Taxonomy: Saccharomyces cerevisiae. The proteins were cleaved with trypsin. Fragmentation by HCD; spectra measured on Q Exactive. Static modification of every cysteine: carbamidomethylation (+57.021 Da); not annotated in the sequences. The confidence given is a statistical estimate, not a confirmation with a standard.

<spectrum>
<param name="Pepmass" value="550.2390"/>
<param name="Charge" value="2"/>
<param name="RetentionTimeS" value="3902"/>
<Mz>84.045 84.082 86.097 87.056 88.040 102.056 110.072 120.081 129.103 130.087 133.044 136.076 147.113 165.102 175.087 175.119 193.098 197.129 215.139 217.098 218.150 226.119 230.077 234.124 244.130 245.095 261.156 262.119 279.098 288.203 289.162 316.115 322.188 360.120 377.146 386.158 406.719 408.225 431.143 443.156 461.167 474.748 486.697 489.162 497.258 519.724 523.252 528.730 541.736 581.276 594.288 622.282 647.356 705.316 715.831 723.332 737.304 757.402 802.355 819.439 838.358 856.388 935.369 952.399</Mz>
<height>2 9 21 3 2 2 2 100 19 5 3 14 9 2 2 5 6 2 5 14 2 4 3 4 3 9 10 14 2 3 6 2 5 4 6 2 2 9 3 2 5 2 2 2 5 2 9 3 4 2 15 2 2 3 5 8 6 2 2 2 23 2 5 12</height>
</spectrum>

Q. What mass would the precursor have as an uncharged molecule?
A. 1098.463 Da, which is the difference m/z − 1.00728 multiplied by 2.

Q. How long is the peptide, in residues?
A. 9 residues long.

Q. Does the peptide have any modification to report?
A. Negative.

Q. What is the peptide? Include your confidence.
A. FNDEADFNK, 0.99

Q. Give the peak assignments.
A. y1 +K at 147.113, y2 +N at 261.156, y3 +F at 408.225, y4 +D at 523.252, y5 +A at 594.288, y6 +E at 723.332, y7 +D at 838.358, y8 +N at 952.399, b2 +FN at 262.119, b3 +D at 377.146, y1-H2O at 129.103, y1-NH3 at 130.087, y2-NH3 at 244.130, y6-H2O at 705.316, b2-NH3 at 245.095, b3-NH3 at 360.120, b4-NH3 at 489.162, a2 at 234.124, internal ND at 230.077, internal DEA at 316.115, internal DEAD at 431.143, E-H2O immonium at 84.045, K-NH3 immonium at 84.082, N immonium at 87.056, D immonium at 88.040, E immonium at 102.056, F immonium at 120.081